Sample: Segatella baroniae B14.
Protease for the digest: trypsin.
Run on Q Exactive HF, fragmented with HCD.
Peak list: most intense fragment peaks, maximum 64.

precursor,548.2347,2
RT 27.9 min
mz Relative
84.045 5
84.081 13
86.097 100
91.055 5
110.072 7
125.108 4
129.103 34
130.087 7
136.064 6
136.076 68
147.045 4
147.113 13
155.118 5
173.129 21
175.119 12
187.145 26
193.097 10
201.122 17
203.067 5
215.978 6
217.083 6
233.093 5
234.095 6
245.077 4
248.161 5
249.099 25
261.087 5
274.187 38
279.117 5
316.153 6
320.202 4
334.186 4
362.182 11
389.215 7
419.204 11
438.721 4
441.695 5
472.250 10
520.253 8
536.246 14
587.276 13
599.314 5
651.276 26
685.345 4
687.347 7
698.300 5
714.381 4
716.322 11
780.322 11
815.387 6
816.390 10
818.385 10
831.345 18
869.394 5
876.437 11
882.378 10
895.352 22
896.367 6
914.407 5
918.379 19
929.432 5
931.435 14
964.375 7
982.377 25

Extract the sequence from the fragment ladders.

The precursor has m/z 548.2347 and charge 2+, which gives a neutral mass of 1094.455 Da.

y ladder, read from the C-terminal end, beginning with water plus a proton (19.018):
y1 175.119: +156.101 = R
y2 274.187: +99.068 = V
y3 389.215: +115.028 = D
y4 536.246: +147.031 = M(+15.99)
y5 651.276: +115.030 = D
y6 780.322: +129.046 = E
y7 895.352: +115.030 = D
y8 982.377: +87.025 = S
Interval from the last y ion to the full peptide (MH+): 113.09 = L/I

The b-ion series, read from the N-terminus, with a start of 1.007 (one proton):
b2 201.122: +200.115 = tentatively L/I + S, or T + V, order unknown
b3 316.153: +115.031 = D

Result: LSDEDM(ox)DVR, 1094.455 Da (calculated). Caveat: nothing in these steps tells L from I.

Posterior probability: 0.99
Peak annotations:
- 84.045: E-18 immonium
- 86.097: L/I immonium
- 173.129: a(2)
- 175.119: y(1)
- 201.122: b(2)
- 274.187: y(2)
- 316.153: b(3)
- 389.215: y(3)
- 472.250: y(4)-64
- 536.246: y(4)
- 587.276: y(5)-64
- 651.276: y(5)
- 716.322: y(6)-64
- 780.322: y(6)
- 831.345: y(7)-64
- 895.352: y(7)
- 918.379: y(8)-64
- 964.375: y(8)-18
- 982.377: y(8)